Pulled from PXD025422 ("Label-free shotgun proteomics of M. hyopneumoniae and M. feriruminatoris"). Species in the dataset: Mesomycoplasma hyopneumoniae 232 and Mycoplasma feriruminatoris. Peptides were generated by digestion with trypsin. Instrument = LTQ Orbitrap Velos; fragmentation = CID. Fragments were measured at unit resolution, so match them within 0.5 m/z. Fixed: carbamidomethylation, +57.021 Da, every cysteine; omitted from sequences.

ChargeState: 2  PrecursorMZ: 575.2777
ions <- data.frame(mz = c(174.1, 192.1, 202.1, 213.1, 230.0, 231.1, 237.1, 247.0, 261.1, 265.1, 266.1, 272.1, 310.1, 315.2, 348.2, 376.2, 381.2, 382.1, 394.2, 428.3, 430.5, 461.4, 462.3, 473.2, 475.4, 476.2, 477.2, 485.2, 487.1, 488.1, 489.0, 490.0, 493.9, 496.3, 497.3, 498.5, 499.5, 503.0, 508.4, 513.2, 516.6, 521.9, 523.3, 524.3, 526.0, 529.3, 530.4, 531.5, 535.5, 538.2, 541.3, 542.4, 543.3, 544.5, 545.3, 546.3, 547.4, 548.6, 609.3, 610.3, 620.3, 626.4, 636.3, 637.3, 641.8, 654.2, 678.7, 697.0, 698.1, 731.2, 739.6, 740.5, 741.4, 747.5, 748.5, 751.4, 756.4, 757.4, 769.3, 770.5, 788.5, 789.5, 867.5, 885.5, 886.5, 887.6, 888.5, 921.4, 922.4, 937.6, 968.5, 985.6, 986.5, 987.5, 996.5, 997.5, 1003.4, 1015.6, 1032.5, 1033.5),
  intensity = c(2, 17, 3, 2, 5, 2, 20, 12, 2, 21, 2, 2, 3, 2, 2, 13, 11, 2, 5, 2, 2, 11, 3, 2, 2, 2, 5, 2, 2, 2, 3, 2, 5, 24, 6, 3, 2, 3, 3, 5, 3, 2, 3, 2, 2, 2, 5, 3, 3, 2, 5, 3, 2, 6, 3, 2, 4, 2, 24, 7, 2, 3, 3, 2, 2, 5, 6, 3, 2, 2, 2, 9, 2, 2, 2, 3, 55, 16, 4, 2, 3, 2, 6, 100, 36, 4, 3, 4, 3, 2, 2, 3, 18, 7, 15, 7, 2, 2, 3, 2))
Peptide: YTEFLDAYK
Probability: 99%
Modifications: none
Monoisotopic mass: 1148.5390 Da
Share of listed intensity explained: 65%
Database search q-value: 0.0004
Organism: Mesomycoplasma hyopneumoniae
Precursor neutral mass: 1148.541 Da
Annotation: 310.1 -> y2 | 381.2 -> y3 | 496.3 -> y4 | 609.3 -> y5 | 756.4 -> y6 | 885.5 -> y7 | 986.5 -> y8 | 265.1 -> b2 | 394.2 -> b3 | 541.3 -> b4 | 654.2 -> b5 | 769.3 -> b6 | 1003.4 -> b8 | 867.5 -> y7-H2O | 247.0 -> b2-H2O | 376.2 -> b3-H2O | 523.3 -> b4-H2O | 636.3 -> b5-H2O | 751.4 -> b6-H2O | 237.1 -> a2 | 513.2 -> a4 | 382.1 -> y3 isotope | 497.3 -> y4 isotope | 610.3 -> y5 isotope | 637.3 -> b5-H2O isotope | 757.4 -> y6 isotope | 770.5 -> b6 isotope | 886.5 -> y7 isotope | 987.5 -> y8 isotope